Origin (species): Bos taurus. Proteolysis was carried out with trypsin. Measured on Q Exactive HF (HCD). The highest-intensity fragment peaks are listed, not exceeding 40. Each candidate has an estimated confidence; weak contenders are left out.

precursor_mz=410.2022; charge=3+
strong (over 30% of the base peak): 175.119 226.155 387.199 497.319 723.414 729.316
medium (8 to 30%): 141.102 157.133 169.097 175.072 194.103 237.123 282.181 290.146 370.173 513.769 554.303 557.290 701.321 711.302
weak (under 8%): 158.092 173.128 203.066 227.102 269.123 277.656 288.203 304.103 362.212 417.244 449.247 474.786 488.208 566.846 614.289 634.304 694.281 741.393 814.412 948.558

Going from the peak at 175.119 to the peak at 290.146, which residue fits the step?
The residue mass of aspartate (D) is 115.027, which matches the gap of 115.027.

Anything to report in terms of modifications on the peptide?
No, nothing to report.

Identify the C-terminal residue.
Arginine [R].

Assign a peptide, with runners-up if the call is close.
DSERPSGIPDR, 99%

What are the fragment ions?
158.092 [y1-NH3], 175.072 [a2], 175.119 [y1], 194.103 [y3^2], 203.066 [b2], 290.146 [y2], 370.173 [y3-NH3], 387.199 [y3], 449.247 [y8^2], 488.208 [b4], 513.769 [y9^2], 557.290 [y10^2], 701.321 [a7], 711.302 [b7-H2O], 729.316 [b7], 741.393 [y7]

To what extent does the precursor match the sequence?
Using the theoretical m/z of 410.2021, one obtains an error of +0.3 ppm.